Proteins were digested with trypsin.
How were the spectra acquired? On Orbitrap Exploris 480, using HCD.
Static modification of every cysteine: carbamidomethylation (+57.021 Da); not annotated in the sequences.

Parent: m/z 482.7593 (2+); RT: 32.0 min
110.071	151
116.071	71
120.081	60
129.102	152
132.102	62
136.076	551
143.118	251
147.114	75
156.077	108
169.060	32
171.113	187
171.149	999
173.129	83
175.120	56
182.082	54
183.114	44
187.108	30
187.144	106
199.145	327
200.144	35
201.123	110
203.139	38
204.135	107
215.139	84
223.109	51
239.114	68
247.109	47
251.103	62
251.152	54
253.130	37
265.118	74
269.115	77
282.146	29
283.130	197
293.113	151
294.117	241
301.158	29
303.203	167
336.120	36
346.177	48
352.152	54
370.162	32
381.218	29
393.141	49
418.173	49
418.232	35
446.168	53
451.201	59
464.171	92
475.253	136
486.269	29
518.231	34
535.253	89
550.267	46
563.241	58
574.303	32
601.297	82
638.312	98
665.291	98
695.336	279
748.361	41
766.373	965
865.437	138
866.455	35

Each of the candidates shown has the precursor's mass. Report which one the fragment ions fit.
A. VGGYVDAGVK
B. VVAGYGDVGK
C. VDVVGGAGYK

Selected: B, VVAGYGDVGK. Matches (b and y ions) = 3 for A, 10 for B and 2 for C.

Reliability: 99%
Matched peaks: 129.102 y_1-H2O | 136.076 immonium Y | 143.118 int VA-CO | 147.114 y_1 | 171.113 int VA | 171.149 a_2 | 187.108 y_2-NH3 | 199.145 b_2 | 204.135 y_2 | 303.203 y_3 | 336.120 int YGD | 393.141 int GYGD | 418.232 y_4 | 475.253 y_5 | 638.312 y_6 | 695.336 y_7 | 748.361 y_8-H2O | 766.373 y_8 | 865.437 y_9